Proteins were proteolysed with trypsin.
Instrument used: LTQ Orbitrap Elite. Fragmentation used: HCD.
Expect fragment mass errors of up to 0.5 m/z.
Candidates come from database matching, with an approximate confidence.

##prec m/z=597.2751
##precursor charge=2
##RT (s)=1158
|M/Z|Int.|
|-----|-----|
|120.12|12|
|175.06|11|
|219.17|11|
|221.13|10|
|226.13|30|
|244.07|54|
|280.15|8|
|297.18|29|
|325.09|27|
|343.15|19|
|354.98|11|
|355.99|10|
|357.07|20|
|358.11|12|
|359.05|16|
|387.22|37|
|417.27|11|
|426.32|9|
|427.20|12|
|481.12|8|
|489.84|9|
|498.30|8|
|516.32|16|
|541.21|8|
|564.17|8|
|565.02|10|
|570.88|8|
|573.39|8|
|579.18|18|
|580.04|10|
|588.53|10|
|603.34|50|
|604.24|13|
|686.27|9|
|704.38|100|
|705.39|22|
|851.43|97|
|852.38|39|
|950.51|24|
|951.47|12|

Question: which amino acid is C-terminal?
Arginine (R).

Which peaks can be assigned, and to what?
y1 +R: 175.06
y3 +PD: 387.22
y4 +E: 516.32
y5 +S: 603.34
y6 +T: 704.38
y7 +F: 851.43
y7 2+: 426.32
y8 +V: 950.51
b2 +EN: 244.07
b3 +V: 343.15
y4-H2O: 498.30
b2-H2O: 226.13
b3-H2O: 325.09
b5-H2O: 573.39
p-H2O 2+: 588.53
immonium F: 120.12
y5 iso1: 604.24
y6 iso1: 705.39
y7 iso1: 852.38
y8 iso1: 951.47

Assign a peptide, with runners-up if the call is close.
ENVFTSEPDR (prob. 0.99)